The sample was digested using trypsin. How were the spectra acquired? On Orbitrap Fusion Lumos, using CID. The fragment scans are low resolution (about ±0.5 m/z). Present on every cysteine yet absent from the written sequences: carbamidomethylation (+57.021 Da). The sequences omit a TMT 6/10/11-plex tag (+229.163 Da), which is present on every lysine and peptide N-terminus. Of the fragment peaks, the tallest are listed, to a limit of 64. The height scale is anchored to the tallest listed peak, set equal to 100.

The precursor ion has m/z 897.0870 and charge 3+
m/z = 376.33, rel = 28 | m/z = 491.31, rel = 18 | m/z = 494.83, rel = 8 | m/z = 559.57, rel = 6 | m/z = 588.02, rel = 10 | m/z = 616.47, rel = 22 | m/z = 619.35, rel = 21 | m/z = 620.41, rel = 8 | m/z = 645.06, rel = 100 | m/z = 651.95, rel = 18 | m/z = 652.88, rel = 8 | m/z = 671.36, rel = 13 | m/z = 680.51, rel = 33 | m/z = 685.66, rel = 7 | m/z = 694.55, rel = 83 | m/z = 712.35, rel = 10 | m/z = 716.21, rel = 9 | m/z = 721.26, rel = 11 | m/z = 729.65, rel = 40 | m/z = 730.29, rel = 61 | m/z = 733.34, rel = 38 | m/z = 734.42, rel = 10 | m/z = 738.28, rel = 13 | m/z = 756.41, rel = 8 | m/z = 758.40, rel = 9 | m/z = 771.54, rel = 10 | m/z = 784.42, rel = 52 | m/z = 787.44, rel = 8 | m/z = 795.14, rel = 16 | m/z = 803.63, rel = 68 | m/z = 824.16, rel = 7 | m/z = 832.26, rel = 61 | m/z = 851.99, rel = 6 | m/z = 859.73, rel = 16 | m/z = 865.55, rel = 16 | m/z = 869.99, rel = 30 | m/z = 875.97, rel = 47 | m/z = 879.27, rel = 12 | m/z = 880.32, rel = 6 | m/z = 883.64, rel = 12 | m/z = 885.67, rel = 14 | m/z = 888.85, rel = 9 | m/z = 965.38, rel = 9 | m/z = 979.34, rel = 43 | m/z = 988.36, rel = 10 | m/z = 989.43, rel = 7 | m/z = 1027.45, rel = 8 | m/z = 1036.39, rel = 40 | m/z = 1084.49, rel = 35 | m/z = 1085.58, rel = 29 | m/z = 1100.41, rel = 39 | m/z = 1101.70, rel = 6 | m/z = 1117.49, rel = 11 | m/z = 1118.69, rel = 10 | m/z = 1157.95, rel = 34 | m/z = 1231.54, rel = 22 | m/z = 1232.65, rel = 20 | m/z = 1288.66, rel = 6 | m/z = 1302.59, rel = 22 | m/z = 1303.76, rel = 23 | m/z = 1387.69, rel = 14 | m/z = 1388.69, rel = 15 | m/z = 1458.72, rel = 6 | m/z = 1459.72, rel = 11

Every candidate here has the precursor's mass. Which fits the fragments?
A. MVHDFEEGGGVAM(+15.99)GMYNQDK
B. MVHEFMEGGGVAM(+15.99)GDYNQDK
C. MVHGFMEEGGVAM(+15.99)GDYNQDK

Best fit: A

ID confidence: 98%
Annotated peaks:
y1	376.33
y2	491.31
b6^2+	494.83
b7^2+	559.57
b8^2+	588.02
b9^2+ or y8^2+	616.47
y3	619.35
y3 isotope	620.41
b10^2+	645.06
y9^2+	651.95
b11^2+	694.55
b4	712.35
y11^2+ or b12^2+	729.65
y4	733.34
y4 isotope	734.42
y12^2+	758.40
b13^2+	803.63
b14^2+	832.26
b16^2+	979.34
b6	988.36
y6	1027.45
b17^2+	1036.39
y7	1084.49
y7 isotope	1085.58
b18^2+	1100.41
b7	1117.49
b19^2+	1157.95
y8 or b9	1231.54
b10	1288.66
y9	1302.59
b11	1387.69
b11 isotope	1388.69